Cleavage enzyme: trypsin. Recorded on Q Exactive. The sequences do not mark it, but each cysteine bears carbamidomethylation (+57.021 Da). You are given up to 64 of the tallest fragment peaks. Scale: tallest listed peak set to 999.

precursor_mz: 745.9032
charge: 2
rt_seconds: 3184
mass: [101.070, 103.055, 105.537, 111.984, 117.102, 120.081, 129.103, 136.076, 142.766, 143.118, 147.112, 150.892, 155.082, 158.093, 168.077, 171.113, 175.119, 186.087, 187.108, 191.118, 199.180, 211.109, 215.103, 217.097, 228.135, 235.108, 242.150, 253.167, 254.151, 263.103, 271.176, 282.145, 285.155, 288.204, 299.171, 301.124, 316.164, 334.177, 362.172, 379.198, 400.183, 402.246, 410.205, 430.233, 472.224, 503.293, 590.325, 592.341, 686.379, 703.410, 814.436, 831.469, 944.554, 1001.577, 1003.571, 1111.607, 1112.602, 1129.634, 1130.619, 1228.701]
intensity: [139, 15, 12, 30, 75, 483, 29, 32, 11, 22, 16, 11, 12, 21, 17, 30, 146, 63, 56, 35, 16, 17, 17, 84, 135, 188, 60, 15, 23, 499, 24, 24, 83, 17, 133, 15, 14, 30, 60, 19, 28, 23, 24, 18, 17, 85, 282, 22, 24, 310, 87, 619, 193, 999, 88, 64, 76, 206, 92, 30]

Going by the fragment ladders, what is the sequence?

The 2+ precursor ion, m/z 745.9032, has neutral mass 1489.792 Da.

Starting from water plus a proton (19.018), the y series reads from the C-terminus:
y1 175.119: +156.101 = R
y2 288.204: +113.085 = L/I
y3 402.246: +114.042 = N
y4 503.293: +101.047 = T
y5 590.325: +87.032 = S
y6 703.410: +113.085 = L/I
y7 831.469: +128.059 = Q
y8 944.554: +113.085 = L/I
y9 1001.577: +57.023 = G
y10 1129.634: +128.057 = Q
y11 1228.701: +99.067 = V
From the final y ion to the whole peptide (MH+): 262.10 = perhaps D + F, or M + M (order unknown)

b ladder as read from the N-terminus, with a proton (1.007) as the base:
b2 263.103: +262.096 = perhaps D + F, or M + M (order unknown)
b3 362.172: +99.069 = V

The steps fix <gap 262.096>VQGLQLSTNLR, where a mass stands for residues that they leave open. I and L are not distinguished.

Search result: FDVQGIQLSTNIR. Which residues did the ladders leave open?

FD accounts for the 262.096 gap (calc. 262.095).
Whole peptide: calculated 1489.789 Da, measured 1489.792.

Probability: 99%
Peak identities: Q immonium 101.070, F immonium 120.081, GI-CO internal 143.118, y1-NH3 158.093, GI internal 171.113, y1 175.119, QG internal 186.087, DV-CO internal 187.108, DV internal 215.103, VQ internal 228.135, a2 235.108, IQ internal 242.150, b2 263.103, y2-NH3 271.176, VQG internal 285.155, y2 288.204, QGI internal 299.171, a3 334.177, b3 362.172, DVQG internal 400.183, y3 402.246, QLST internal 430.233, b4-H2O 472.224, y4 503.293, y5 590.325, y6-NH3 686.379, y6 703.410, y7-NH3 814.436, y7 831.469, y8 944.554, y9 1001.577, y10-NH3 1112.602, y10 1129.634, y11 1228.701